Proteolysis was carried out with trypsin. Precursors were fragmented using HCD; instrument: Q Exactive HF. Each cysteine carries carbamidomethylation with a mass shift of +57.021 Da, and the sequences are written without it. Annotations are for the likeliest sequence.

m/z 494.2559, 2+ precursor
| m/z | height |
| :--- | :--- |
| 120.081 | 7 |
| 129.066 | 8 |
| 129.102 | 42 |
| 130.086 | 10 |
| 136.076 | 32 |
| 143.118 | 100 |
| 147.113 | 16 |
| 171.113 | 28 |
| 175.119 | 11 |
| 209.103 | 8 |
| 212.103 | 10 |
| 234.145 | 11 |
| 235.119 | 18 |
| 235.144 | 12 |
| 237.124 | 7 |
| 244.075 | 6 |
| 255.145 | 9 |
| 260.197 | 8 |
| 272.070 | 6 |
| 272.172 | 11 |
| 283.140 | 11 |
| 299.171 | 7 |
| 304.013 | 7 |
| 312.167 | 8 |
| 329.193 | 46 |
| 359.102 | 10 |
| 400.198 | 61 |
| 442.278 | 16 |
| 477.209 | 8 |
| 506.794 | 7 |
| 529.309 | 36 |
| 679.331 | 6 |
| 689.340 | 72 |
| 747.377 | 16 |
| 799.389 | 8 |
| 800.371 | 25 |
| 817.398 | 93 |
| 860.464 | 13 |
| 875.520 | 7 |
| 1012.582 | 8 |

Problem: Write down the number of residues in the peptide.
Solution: Residues: 9.

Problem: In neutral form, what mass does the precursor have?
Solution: From (m/z − 1.00728) × 2 we get 986.497 Da.

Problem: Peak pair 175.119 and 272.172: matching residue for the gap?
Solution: Taking the difference yields 97.053, in agreement with proline (P), residue mass 97.053.

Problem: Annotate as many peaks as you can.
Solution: [(175.119, "y1 +R"), (272.172, "y2 +P"), (329.193, "y3 +G"), (442.278, "y4 +L"), (529.309, "y5 +S"), (689.340, "y6 +C"), (817.398, "y7 +Q"), (171.113, "b2 +AV"), (299.171, "b3 +Q"), (255.145, "y2-NH3"), (312.167, "y3-NH3"), (799.389, "y7-H2O"), (800.371, "y7-NH3"), (400.198, "y7-H2O(2+)"), (143.118, "a2")]

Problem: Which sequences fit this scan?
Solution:
  AVQCSLGPR, secure, 99%

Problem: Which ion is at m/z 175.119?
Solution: m/z 175.119 is due to y1, that is, the last residue (R), charge 1+.

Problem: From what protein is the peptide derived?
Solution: Protein ZAR1-like (ZAR1L, A6NP61), residues 102 to 110.

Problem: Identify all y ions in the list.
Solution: y1, y2, y3, y4, y5, y6 and y7.

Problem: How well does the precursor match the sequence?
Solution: From the calculated m/z, 494.2557, an error of +0.5 ppm follows.